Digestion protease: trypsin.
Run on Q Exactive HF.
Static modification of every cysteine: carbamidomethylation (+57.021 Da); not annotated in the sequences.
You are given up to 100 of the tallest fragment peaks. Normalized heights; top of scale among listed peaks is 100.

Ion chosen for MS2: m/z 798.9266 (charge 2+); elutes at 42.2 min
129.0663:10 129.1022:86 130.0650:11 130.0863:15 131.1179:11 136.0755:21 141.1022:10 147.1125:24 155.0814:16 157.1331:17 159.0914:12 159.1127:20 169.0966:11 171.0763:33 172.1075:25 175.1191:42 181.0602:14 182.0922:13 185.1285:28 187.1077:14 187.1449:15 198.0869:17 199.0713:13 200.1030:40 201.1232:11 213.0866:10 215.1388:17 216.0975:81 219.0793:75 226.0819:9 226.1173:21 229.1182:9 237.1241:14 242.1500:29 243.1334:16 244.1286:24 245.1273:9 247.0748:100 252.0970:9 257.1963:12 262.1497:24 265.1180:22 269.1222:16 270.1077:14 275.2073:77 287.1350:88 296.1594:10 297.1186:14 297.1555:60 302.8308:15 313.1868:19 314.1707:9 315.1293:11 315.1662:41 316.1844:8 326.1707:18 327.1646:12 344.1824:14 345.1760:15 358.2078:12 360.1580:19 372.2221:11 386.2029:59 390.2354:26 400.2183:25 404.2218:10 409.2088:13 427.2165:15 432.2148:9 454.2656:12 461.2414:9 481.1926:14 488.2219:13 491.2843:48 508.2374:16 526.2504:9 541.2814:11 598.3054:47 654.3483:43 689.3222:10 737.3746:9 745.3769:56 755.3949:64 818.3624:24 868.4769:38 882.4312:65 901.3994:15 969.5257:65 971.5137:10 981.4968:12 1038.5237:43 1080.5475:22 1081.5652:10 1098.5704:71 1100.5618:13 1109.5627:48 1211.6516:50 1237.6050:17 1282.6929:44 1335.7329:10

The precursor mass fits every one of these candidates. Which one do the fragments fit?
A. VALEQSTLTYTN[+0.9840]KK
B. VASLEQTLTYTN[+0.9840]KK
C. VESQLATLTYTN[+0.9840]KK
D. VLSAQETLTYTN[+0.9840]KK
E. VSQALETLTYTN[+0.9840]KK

Pick E, VSQALETLTYTN[+0.9840]KK.

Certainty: 0.99
Peak assignments:
287.1350 internal-SQA
129.1022 y1-H2O
275.2073 y2
1098.5704 y9
969.5257 y8
755.3949 y6
297.1555 b3-H2O
386.2029 b4
1211.6516 y10
491.2843 y4
1282.6929 y11
654.3483 y5
315.1662 b3
868.4769 y7
390.2354 y3
400.2183 internal-SQAL
147.1125 y1
1080.5475 y9-H2O
136.0755 Imm-Y
159.1127 a2
313.1868 internal-QAL
326.1707 internal-LET-H2O
269.1222 internal-SQA-H2O
508.2374 internal-YTN[+0.9840]K
130.0863 y1-NH3
345.1760 internal-TN[+0.9840]K
187.1077 b2
344.1824 internal-LET
481.1926 internal-TYTN[+0.9840]
327.1646 internal-TN[+0.9840]K-H2O
358.2078 a4
257.1963 y2-H2O
169.0966 b2-H2O
372.2221 y3-H2O
296.1594 internal-ALE-H2O
314.1707 internal-ALE
737.3746 y6-H2O
316.1844 internal-TLT